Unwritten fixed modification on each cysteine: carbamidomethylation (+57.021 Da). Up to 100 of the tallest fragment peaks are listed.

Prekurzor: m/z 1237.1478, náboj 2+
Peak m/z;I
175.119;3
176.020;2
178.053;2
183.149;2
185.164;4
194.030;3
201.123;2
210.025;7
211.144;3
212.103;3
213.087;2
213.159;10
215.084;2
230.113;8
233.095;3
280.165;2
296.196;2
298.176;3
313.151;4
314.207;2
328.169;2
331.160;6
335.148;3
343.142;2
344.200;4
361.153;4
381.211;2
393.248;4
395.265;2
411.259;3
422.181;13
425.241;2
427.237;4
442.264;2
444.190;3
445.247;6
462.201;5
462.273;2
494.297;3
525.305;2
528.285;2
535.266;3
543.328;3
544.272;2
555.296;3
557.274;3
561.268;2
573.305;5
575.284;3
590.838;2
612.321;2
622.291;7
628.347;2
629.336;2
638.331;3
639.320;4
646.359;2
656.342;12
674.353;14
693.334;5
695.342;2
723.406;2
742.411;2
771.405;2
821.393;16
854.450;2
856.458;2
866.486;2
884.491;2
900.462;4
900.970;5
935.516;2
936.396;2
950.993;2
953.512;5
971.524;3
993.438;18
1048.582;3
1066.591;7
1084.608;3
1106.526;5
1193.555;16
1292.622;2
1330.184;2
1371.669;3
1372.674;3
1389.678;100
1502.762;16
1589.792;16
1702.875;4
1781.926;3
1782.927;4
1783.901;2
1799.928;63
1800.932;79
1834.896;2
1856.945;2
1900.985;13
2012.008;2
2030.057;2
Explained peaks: y1 +R (175.119), y2 +C (335.148), y3 +S (422.181), y4 +I (535.266), y5 +S (622.291), y6 +A (693.334), y7 +Q (821.393), y9 +GD (993.438), y10 +L (1106.526), y11 +S (1193.555), y12 +V (1292.622), y13 +P (1389.678), y13 2+ (695.342), y14 +L (1502.762), y15 +S (1589.792), y16 +L (1702.875), y17 +P (1799.928), y17 2+ (900.462), y18 +T (1900.985), y18 2+ (950.993), b2 +VL (213.159), b3 +M (344.200), b4 +T (445.247), b5 +Q (573.305), b6 +T (674.353), b7 +P (771.405), b8 +L (884.491), b9 +S (971.524), b10 +L (1084.608), y13-H2O (1371.669), y17-H2O (1781.926), y19-NH3 (2012.008), b4-H2O (427.237), b5-H2O (555.296), b6-H2O (656.342), b8-H2O (866.486), b9-H2O (953.512), b10-H2O (1066.591), a2 (185.164), a6 (646.359), int. PL-CO (183.149), int. LS (201.123), int. PL (211.144), int. TQ-H2O (212.103), int. MT-H2O (215.084), int. TQ (230.113), int. MT (233.095), int. PLS-H2O (280.165), int. LSL-H2O (296.196), int. PLS (298.176), int. TQT-H2O (313.151), int. LSL (314.207), int. TQT (331.160), int. MTQ-H2O (343.142), int. MTQ (361.153), int. PLSL (411.259), int. MTQT (462.201), y17 2+ 13C (900.970), y13-H2O 13C (1372.674), y17-H2O 13C (1782.927), y17 13C (1800.932)
Sequence: VLMTQTPLSLPVSLGDQASISCR - 99%
Mods: only the fixed ones
Formula: C105H181N29O35S2
Theoretical neutral mass: 2472.2716 Da
Bond coverage: 20 of 22
Residues whose order the peaks leave open: V1-L2, G15-D16

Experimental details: The study covers Homo sapiens and Mus musculus. Proteolysis: trypsin. Instrument of acquisition: Q Exactive.